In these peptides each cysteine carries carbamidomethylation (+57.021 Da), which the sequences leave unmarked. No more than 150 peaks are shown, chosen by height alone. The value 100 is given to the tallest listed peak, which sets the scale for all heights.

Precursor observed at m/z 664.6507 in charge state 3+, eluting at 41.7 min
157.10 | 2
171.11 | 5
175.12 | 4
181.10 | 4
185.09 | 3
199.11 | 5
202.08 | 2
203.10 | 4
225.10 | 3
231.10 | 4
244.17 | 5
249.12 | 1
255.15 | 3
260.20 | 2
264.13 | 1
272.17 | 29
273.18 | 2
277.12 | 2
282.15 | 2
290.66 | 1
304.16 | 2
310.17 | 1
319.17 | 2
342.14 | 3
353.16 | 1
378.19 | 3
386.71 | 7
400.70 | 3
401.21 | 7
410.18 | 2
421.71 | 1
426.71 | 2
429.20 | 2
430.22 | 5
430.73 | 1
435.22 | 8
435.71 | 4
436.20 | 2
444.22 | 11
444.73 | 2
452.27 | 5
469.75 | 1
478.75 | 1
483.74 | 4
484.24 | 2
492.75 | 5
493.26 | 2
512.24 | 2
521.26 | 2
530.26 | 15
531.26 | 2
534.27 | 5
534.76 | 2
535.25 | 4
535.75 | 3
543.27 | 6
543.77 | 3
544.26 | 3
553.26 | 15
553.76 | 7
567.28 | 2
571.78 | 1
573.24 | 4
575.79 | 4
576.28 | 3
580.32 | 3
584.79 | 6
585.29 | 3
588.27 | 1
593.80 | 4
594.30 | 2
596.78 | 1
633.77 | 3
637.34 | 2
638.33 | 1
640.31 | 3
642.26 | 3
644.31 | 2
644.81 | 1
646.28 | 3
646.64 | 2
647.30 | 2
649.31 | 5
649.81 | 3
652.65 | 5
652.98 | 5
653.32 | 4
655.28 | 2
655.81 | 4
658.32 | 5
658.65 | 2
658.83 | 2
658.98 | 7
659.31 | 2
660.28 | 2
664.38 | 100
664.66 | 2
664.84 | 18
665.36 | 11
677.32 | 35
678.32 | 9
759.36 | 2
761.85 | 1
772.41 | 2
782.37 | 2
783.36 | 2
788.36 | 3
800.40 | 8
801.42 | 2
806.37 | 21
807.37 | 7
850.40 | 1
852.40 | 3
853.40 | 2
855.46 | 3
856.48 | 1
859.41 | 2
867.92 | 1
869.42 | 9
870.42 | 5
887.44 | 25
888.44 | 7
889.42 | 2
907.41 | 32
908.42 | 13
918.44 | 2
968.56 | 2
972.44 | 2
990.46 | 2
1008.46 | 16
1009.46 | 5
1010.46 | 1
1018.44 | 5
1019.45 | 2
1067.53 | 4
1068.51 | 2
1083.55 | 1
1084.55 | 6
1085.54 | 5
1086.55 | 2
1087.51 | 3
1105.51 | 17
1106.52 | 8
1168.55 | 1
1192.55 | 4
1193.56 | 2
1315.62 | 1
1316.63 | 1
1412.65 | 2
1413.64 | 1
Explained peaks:
- 175.12: y1 +R
- 272.17: y2 +P
- 401.21: y3 +E
- 530.26: y4 +E
- 677.32: y5 +F
- 806.37: y6 +E
- 907.41: y7 +T
- 1008.46: y8 +T
- 1105.51: y9 +P
- 553.26: y9++
- 1192.55: y10 +S
- 596.78: y10++
- 580.32: b5
- 290.66: b5++
- 637.34: b6 +G
- 319.17: b6++
- 800.40: b7 +Y
- 400.70: b7++
- 887.44: b8 +S
- 444.22: b8++
- 492.75: b9++ +P
- 543.27: b10++ +T
- 593.80: b11++ +T
- 1315.62: b12 +E
- 658.32: b12++
- 255.15: y2-NH3
- 512.24: y4-H2O
- 788.36: y6-H2O
- 990.46: y8-H2O
- 1087.51: y9-H2O
- 544.26: y9-H2O++
- 761.85: y13-H2O++
- 282.15: b5-NH3++
- 869.42: b8-H2O
- 435.22: b8-H2O++
- 483.74: b9-H2O++
- 1067.53: b10-H2O
- 1068.51: b10-NH3
- 534.76: b10-NH3++
- 584.79: b11-H2O++
- 649.31: b12-H2O++
- 772.41: a7
- 658.98: p-NH3+++
- 664.66: p+++
- 157.10: int(SP-CO)
- 171.11: int(PT-CO)
- 181.10: int(PT-H2O)
- 185.09: int(SP)
- 199.11: int(PT)
- 203.10: int(TT)
- 225.10: int(SH)
- 231.10: int(TE)
- 249.12: int(EF-CO)
- 277.12: int(EF)
- 410.18: int(SHQG)
- 429.20: int(PTTE)
- 273.18: y2 isotope
- 444.73: b8++ isotope
- 531.26: y4 isotope
- 543.77: b10++ isotope
- 553.76: y9++ isotope
- 585.29: b11-H2O++ isotope
- 594.30: b11++ isotope
- 649.81: b12-H2O++ isotope
- 659.31: p-NH3+++ isotope
- 678.32: y5 isotope
- 807.37: y6 isotope
- 888.44: b8 isotope
- 908.42: y7 isotope
- 1009.46: y8 isotope
- 1010.46: y8 2nd isotope
- 1106.52: y9 isotope
- 1193.56: y10 isotope
- 1316.63: b12 isotope
Candidate sequences:
  KVSHQGYSPTTEFEEPR 99%
Modifications: none | Theoretical neutral mass: 1990.9385 Da | Error: -4.1 ppm | Matched intensity: 59% | Backbone bonds with an ion: 12 of 16 | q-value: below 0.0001 | Observed mass: 1990.930 Da | Order not shown by the fragments: K1-Q5

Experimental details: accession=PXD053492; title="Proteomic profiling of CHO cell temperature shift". Organism: Cricetulus griseus. Conditions of this sample: strain: CHO-K1 (monoclonal antibody producing); material: cells; medium: SFM-II; treatment: 37 °C (no shift). Enzymatic digestion was performed using trypsin. The instrument was Orbitrap Eclipse, and the fragmentation method was HCD.